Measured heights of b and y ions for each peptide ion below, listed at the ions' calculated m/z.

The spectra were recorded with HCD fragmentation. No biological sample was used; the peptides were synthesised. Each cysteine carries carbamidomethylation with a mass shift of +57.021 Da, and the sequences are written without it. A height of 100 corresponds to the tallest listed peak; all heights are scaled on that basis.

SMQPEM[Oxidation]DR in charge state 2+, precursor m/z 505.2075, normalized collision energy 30
Masse 791.335 Int. 16 <y6>
Masse 663.277 Int. 100 <y5>
Masse 566.224 Int. 2 <y4>
Masse 461.691 Int. 2 <y7++>
Masse 437.181 Int. 3 <y3>
Masse 347.138 Int. 3 <b3>
Masse 332.142 Int. 6 <y5++>
Masse 290.146 Int. 8 <y2>
Masse 219.080 Int. 19 <b2>
Masse 175.119 Int. 25 <y1>

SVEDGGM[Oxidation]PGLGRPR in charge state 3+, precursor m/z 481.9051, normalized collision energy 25
Masse 752.453 Int. 1 <y7>
Masse 692.256 Int. 1 <b7>
Masse 678.838 Int. 1 <y13++>
Masse 635.298 Int. 1 <b13++>
Masse 629.304 Int. 100 <y12++>
Masse 564.783 Int. 27 <y11++>
Masse 545.220 Int. 1 <b6>
Masse 507.269 Int. 18 <y10++>
Masse 488.199 Int. 1 <b5>
Masse 485.294 Int. 1 <y4>
Masse 478.758 Int. 2 <y9++>
Masse 450.248 Int. 1 <y8++>
Masse 431.177 Int. 1 <b4>
Masse 376.730 Int. 11 <y7++>
Masse 328.204 Int. 1 <y6++>
Masse 316.150 Int. 2 <b3>
Masse 299.693 Int. 1 <y5++>
Masse 272.172 Int. 1 <y2>
Masse 243.151 Int. 1 <y4++>
Masse 187.108 Int. 18 <b2>
Masse 175.119 Int. 1 <y1>

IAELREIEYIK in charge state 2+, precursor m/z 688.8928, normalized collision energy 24
Masse 1230.673 Int. 98 <b10>
Masse 1192.657 Int. 5 <y9>
Masse 1117.589 Int. 100 <b9>
Masse 1063.615 Int. 3 <y8>
Masse 954.525 Int. 82 <b8>
Masse 950.531 Int. 2 <y7>
Masse 825.483 Int. 15 <b7>
Masse 794.429 Int. 3 <y6>
Masse 712.399 Int. 11 <b6>
Masse 665.387 Int. 11 <y5>
Masse 632.351 Int. 17 <y10++>
Masse 615.840 Int. 8 <b10++>
Masse 596.832 Int. 7 <y9++>
Masse 583.356 Int. 4 <b5>
Masse 559.298 Int. 42 <b9++>
Masse 552.303 Int. 12 <y4>
Masse 532.311 Int. 62 <y8++>
Masse 477.766 Int. 21 <b8++>
Masse 423.260 Int. 61 <y3>
Masse 413.245 Int. 2 <b7++>
Masse 314.171 Int. 8 <b3>
Masse 260.197 Int. 46 <y2>
Masse 185.128 Int. 11 <b2>
Masse 147.113 Int. 83 <y1>

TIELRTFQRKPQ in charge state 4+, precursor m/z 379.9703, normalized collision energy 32
Masse 651.867 Int. 100 <y10++>
Masse 587.346 Int. 79 <y9++>
Masse 530.804 Int. 27 <y8++>
Masse 472.609 Int. 44 <y11+++>
Masse 452.754 Int. 12 <y7++>
Masse 434.914 Int. 82 <y10+++>
Masse 402.230 Int. 14 <y6++>
Masse 391.900 Int. 50 <y9+++>
Masse 244.129 Int. 36 <y2>
Masse 215.139 Int. 34 <b2>
Masse 147.076 Int. 59 <y1>

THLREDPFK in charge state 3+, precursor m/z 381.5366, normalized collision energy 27
Masse 904.489 Int. 1 <y7>
Masse 849.421 Int. 6 <b7>
Masse 791.405 Int. 1 <y6>
Masse 752.369 Int. 18 <b6>
Masse 637.342 Int. 1 <b5>
Masse 635.304 Int. 1 <y5>
Masse 521.277 Int. 20 <y8++>
Masse 506.261 Int. 1 <y4>
Masse 498.749 Int. 5 <b8++>
Masse 452.748 Int. 40 <y7++>
Masse 425.214 Int. 27 <b7++>
Masse 396.206 Int. 2 <y6++>
Masse 391.234 Int. 72 <y3>
Masse 376.688 Int. 100 <b6++>
Masse 352.198 Int. 3 <b3>
Masse 319.174 Int. 2 <b5++>
Masse 294.181 Int. 16 <y2>
Masse 254.653 Int. 3 <b4++>
Masse 239.114 Int. 38 <b2>
Masse 196.121 Int. 1 <y3++>
Masse 147.113 Int. 30 <y1>

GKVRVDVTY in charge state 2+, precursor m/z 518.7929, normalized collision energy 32
Masse 855.505 Int. 53 <b8>
Masse 851.462 Int. 27 <y7>
Masse 754.457 Int. 88 <b7>
Masse 752.394 Int. 8 <y6>
Masse 655.389 Int. 91 <b6>
Masse 596.293 Int. 4 <y5>
Masse 540.362 Int. 6 <b5>
Masse 490.282 Int. 1 <y8++>
Masse 441.293 Int. 6 <b4>
Masse 428.256 Int. 25 <b8++>
Masse 377.732 Int. 17 <b7++>
Masse 328.198 Int. 29 <b6++>
Masse 285.192 Int. 3 <b3>
Masse 283.129 Int. 62 <y2>
Masse 186.124 Int. 10 <b2>
Masse 182.081 Int. 100 <y1>

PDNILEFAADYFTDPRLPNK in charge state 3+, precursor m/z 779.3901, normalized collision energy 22
Masse 1612.717 Int. 10 <b14>
Masse 1120.055 Int. 14 <y19++>
Masse 1086.510 Int. 7 <b10>
Masse 1062.542 Int. 35 <y18++>
Masse 1005.520 Int. 15 <y17++>
Masse 948.978 Int. 100 <y16++>
Masse 940.521 Int. 7 <y8>
Masse 892.436 Int. 68 <y15++>
Masse 829.409 Int. 6 <b7>
Masse 827.915 Int. 36 <y14++>
Masse 754.381 Int. 20 <y13++>
Masse 724.446 Int. 21 <y6>
Masse 718.862 Int. 16 <y12++>
Masse 683.344 Int. 10 <y11++>
Masse 682.341 Int. 13 <b6>
Masse 625.830 Int. 18 <y10++>
Masse 553.298 Int. 18 <b5>
Masse 440.214 Int. 34 <b4>
Masse 362.727 Int. 58 <y6++>
Masse 358.208 Int. 4 <y3>
Masse 327.130 Int. 22 <b3>
Masse 213.087 Int. 10 <b2>

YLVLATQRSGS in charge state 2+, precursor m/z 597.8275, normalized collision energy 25
Masse 1032.584 Int. 2 <b9>
Masse 1031.584 Int. 4 <y10>
Masse 945.552 Int. 3 <b8>
Masse 918.500 Int. 53 <y9>
Masse 819.432 Int. 74 <y8>
Masse 789.451 Int. 1 <b7>
Masse 706.348 Int. 73 <y7>
Masse 661.392 Int. 2 <b6>
Masse 635.311 Int. 50 <y6>
Masse 560.344 Int. 8 <b5>
Masse 545.306 Int. 2 <b10++>
Masse 534.263 Int. 12 <y5>
Masse 516.795 Int. 4 <b9++>
Masse 489.307 Int. 11 <b4>
Masse 473.279 Int. 2 <b8++>
Masse 459.754 Int. 16 <y9++>
Masse 410.220 Int. 3 <y8++>
Masse 406.204 Int. 7 <y4>
Masse 376.223 Int. 60 <b3>
Masse 353.678 Int. 1 <y7++>
Masse 277.155 Int. 100 <b2>
Masse 250.103 Int. 2 <y3>
Masse 163.071 Int. 1 <y2>
Masse 106.050 Int. 1 <y1>

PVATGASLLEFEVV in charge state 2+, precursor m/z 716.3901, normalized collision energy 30
Masse 1215.626 Int. 34 <b12>
Masse 1086.583 Int. 19 <b11>
Masse 939.515 Int. 100 <b10>
Masse 810.472 Int. 33 <b9>
Masse 697.388 Int. 34 <b8>
Masse 584.304 Int. 14 <b7>
Masse 497.272 Int. 25 <b6>
Masse 426.235 Int. 5 <b5>
Masse 369.213 Int. 5 <b4>
Masse 268.166 Int. 9 <b3>
Masse 217.155 Int. 46 <y2>
Masse 197.128 Int. 7 <b2>
Masse 118.086 Int. 8 <y1>

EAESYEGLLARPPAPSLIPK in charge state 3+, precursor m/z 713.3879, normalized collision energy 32
Masse 1259.783 Int. 2 <y12>
Masse 1146.699 Int. 2 <y11>
Masse 1075.662 Int. 1 <y10>
Masse 1005.057 Int. 1 <y19++>
Masse 969.538 Int. 6 <y18++>
Masse 919.561 Int. 7 <y9>
Masse 905.017 Int. 12 <y17++>
Masse 891.457 Int. 1 <b17++>
Masse 861.501 Int. 11 <y16++>
Masse 779.969 Int. 26 <y15++>
Masse 715.448 Int. 28 <y14++>
Masse 686.937 Int. 4 <y13++>
Masse 654.419 Int. 3 <y6>
Masse 630.395 Int. 14 <y12++>
Masse 580.225 Int. 1 <b5>
Masse 573.853 Int. 10 <y11++>
Masse 538.335 Int. 3 <y10++>
Masse 470.334 Int. 1 <y4>
Masse 460.284 Int. 3 <y9++>
Masse 417.162 Int. 2 <b4>
Masse 357.250 Int. 5 <y3>
Masse 330.130 Int. 6 <b3>
Masse 244.166 Int. 100 <y2>
Masse 201.087 Int. 15 <b2>
Masse 147.113 Int. 7 <y1>

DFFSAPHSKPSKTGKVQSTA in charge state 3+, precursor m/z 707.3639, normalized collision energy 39
Masse 1318.733 Int. 6 <y13>
Masse 1231.700 Int. 6 <y12>
Masse 1103.605 Int. 31 <y11>
Masse 1006.553 Int. 3 <y10>
Masse 929.495 Int. 7 <y18++>
Masse 919.521 Int. 5 <y9>
Masse 855.960 Int. 4 <y17++>
Masse 812.444 Int. 3 <y16++>
Masse 791.426 Int. 18 <y8>
Masse 776.926 Int. 12 <y15++>
Masse 728.399 Int. 9 <y14++>
Masse 690.378 Int. 13 <y7>
Masse 659.870 Int. 3 <y13++>
Masse 633.357 Int. 6 <y6>
Masse 616.354 Int. 6 <y12++>
Masse 552.306 Int. 5 <y11++>
Masse 497.203 Int. 6 <b4>
Masse 445.196 Int. 2 <b8++>
Masse 410.171 Int. 17 <b3>
Masse 406.193 Int. 6 <y4>
Masse 263.103 Int. 100 <b2>
Masse 191.103 Int. 17 <y2>

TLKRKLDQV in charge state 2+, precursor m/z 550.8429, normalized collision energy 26
Masse 886.547 Int. 39 <y7>
Masse 855.541 Int. 78 <b7>
Masse 758.452 Int. 12 <y6>
Masse 740.514 Int. 17 <b6>
Masse 492.303 Int. 100 <b8++>
Masse 443.777 Int. 24 <y7++>
Masse 428.274 Int. 14 <b7++>
Masse 246.145 Int. 30 <y2>